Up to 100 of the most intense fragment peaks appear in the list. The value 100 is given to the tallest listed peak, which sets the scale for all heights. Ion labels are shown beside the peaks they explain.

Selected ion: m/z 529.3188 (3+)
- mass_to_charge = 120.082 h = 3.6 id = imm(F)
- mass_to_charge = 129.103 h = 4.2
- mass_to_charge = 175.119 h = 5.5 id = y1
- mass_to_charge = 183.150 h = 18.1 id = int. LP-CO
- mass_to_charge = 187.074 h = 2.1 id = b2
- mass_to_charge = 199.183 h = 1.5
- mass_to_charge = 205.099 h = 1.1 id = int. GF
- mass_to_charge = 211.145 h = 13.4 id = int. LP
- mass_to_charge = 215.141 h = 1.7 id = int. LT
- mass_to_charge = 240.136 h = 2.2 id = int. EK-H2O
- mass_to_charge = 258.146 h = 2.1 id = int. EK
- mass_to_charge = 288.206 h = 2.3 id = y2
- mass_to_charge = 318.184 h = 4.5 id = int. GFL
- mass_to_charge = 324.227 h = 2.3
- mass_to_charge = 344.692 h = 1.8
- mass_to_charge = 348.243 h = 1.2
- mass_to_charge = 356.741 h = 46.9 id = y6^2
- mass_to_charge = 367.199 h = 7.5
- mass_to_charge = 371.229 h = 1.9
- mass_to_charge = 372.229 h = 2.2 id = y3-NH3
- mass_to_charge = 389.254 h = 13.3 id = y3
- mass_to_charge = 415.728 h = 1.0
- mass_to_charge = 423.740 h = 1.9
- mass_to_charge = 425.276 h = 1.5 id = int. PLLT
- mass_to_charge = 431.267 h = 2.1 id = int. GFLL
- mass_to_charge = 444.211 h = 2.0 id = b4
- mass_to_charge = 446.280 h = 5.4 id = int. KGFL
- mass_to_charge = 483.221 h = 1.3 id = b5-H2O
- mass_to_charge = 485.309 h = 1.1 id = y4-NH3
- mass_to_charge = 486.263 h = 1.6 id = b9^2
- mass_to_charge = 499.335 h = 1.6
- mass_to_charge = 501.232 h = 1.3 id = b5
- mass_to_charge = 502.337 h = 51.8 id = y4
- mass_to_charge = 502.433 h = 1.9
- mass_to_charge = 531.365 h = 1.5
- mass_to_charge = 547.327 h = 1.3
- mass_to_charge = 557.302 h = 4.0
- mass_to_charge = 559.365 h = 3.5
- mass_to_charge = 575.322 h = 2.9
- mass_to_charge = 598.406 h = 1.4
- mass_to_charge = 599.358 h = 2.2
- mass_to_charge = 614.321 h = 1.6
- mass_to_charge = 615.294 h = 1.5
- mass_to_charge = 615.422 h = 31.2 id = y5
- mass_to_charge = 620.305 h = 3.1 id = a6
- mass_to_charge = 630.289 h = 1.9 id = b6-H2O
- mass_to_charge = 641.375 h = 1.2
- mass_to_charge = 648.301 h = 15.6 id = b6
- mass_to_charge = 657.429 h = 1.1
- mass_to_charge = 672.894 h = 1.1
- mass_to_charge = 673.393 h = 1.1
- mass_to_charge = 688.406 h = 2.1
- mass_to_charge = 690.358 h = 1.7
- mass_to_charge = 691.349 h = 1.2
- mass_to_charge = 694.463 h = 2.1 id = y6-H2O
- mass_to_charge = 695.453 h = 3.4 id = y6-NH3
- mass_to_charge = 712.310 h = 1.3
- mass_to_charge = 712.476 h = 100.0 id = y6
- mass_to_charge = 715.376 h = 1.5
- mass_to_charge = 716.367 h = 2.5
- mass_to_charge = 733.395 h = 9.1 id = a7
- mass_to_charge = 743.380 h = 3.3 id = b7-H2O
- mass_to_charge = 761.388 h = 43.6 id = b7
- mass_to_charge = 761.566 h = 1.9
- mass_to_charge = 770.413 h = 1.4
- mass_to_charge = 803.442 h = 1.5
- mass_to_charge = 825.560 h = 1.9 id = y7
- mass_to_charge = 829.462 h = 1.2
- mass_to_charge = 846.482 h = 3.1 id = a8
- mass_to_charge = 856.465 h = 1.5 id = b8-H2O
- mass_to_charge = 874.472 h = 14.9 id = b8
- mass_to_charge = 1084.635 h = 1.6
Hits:
* ADEKGFLLPLLTLR (0.99)
Modified residues: none; Calculated mass: 1584.9239 Da; Error: +6.7 ppm; Matched intensity: 86%; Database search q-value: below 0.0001; Protein: CO dehydrogenase/acetyl-CoA synthase delta subunit, TIM barrel (DEACI_1303, A0A8S0VXF1); Location: 292-305; Stretches of unproven order: A1-D2, E3-K4

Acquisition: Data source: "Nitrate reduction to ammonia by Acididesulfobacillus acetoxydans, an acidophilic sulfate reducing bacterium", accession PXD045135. In terms of species, the sample is from Acididesulfobacillus acetoxydans. The sample: strain: DSM 29876; material: cells; medium: anoxic basal medium with glycerol and yeast extract; time: mid-exponential phase; treatment: nitrate as electron acceptor (20 mM nitrate). The digest was prepared with trypsin. Instrument: Orbitrap Exploris 480 (fragmentation by HCD).